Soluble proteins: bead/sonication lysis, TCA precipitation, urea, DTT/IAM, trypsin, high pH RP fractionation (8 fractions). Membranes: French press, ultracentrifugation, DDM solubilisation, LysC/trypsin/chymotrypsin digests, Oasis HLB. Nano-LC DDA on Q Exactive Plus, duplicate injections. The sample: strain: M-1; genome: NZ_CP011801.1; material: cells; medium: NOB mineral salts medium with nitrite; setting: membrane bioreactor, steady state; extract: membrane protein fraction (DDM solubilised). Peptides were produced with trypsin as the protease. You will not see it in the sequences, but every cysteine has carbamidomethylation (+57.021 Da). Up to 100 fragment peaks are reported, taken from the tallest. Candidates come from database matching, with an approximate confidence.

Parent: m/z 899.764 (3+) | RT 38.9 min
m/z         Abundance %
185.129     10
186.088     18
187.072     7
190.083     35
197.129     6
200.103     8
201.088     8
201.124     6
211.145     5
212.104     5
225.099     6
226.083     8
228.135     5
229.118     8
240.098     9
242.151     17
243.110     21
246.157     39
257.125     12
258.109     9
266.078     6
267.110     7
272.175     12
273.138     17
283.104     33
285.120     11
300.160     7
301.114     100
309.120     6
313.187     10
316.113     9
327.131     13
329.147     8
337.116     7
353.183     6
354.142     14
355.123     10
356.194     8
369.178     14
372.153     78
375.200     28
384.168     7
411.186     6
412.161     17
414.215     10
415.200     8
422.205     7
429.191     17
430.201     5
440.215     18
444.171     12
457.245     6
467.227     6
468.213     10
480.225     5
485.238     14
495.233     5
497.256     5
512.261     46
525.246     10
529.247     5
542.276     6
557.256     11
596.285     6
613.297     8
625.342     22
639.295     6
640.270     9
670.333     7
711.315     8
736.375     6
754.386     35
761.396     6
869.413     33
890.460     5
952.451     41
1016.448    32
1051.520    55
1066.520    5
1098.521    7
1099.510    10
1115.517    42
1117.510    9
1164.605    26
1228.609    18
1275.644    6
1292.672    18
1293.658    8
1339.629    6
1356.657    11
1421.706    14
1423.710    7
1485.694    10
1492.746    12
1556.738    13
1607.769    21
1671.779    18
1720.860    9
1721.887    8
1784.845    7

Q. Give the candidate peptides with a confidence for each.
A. DGQALQNWLDAEQIVM[Oxidation]DEIHEAR [99%]

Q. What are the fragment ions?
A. 246.157: y_2 +AR, 375.200: y_3 +E, 512.261: y_4 +H, 625.342: y_5 +I, 754.386: y_6 +E, 869.413: y_7 +D, 1016.448: y_8 +M[Oxidation], 1115.517: y_9 +V, 1228.609: y_10 +I, 1356.657: y_11 +Q, 1485.694: y_12 +E, 1556.738: y_13 +A, 1671.779: y_14 +D, 1784.845: y_15 +L, 301.114: b_3 +DGQ, 372.153: b_4 +A, 485.238: b_5 +L, 613.297: b_6 +Q, 495.233: y_4-NH3, 736.375: y_6-H2O, 369.178: y_6-NH3++, 952.451: y_8-CH4SO, 1051.520: y_9-CH4SO, 1164.605: y_10-CH4SO, 1339.629: y_11-NH3, 1421.706: y_12-CH4SO, 1492.746: y_13-CH4SO, 1607.769: y_14-CH4SO, 1720.860: y_15-CH4SO, 1098.521: y_18-NH3++, 283.104: b_3-H2O, 354.142: b_4-H2O, 355.123: b_4-NH3, 467.227: b_5-H2O, 468.213: b_5-NH3, 457.245: a_5, 185.129: int. AL, 186.088: int. GQ, 187.072: int. DA, 200.103: int. QA, 201.088: int. AE, 201.124: int. LD-CO, 229.118: int. LD, 240.098: int. EQ-H2O, 242.151: int. LQ, 243.110: int. QN, 257.125: int. GQA, 258.109: int. EQ, 267.110: int. HE, 313.187: int. QAL, 316.113: int. DAE, 329.147: int. AEQ, 356.194: int. LQN, 414.215: int. NWL, 415.200: int. WLD, 429.191: int. QNW, 444.171: int. DAEQ, 542.276: int. LQNW

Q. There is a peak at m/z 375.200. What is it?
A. mz=375.200; ion=y_3; description=the last 3 residues (EAR), charge 1+

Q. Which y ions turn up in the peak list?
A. y2, y3, y4, y5, y6, y7, y8, y9, y10, y11, y12, y13, y14 and y15.